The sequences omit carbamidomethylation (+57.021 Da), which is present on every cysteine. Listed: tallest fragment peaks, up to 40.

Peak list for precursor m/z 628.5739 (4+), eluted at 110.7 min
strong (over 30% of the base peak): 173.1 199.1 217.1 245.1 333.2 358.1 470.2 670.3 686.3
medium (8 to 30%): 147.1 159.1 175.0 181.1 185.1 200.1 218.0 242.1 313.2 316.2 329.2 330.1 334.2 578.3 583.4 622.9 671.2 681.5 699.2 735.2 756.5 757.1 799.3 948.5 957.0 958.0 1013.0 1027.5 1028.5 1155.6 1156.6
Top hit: DEILKSLDEEAIKENNSIHWK - secure
Modified residues: none | Formula: C110H175N29O38 | Theoretical neutral mass: 2510.2653 Da | Share of listed intensity explained: 59% | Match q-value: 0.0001 | Observed mass: 2510.266 Da
Ions assigned:
| m/z | ion |
|---|---|
| 147.1 | y1 |
| 159.1 | Imm-W |
| 217.1 | a2 |
| 245.1 | b2 |
| 316.2 | y2-NH3 |
| 333.2 | y2 |
| 358.1 | b3 |
| 470.2 | y3 |
| 583.4 | y4 |
| 670.3 | y5 |
| 671.2 | y5 isotope |
| 686.3 | b6 |
| 735.2 | y12++ |
| 756.5 | y19+++ |
| 799.3 | b7 or y13++ |
| 957.0 | y16++ |
| 1027.5 | y8 |
| 1155.6 | y9 |
| 1156.6 | y9 isotope |

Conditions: The sample was obtained from Mus musculus. The proteins had been digested by trypsin. Fragments were measured at unit resolution, so match them within 0.5 m/z.